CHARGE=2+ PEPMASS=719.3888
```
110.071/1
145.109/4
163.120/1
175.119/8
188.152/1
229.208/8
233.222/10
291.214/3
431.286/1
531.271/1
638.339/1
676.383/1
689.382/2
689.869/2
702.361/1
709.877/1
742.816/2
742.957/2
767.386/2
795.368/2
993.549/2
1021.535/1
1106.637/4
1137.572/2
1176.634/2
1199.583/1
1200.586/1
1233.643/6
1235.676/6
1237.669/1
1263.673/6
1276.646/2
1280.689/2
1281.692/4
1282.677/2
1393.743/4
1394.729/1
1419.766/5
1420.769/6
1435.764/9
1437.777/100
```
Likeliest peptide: not identified

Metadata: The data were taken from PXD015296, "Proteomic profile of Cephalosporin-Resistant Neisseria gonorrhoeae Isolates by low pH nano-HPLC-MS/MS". Organism: Neisseria gonorrhoeae. Sample details: material: cells; medium: GC agar; time: 20 h growth; extract: whole-cell lysate, tryptic peptides; itraq channels: reference strain ATCC 49226 (114) and three cephalosporin-resistant clinical isolates (115, 116, 117). Peptides were produced with trypsin as the protease. Spectrometer: Q Exactive.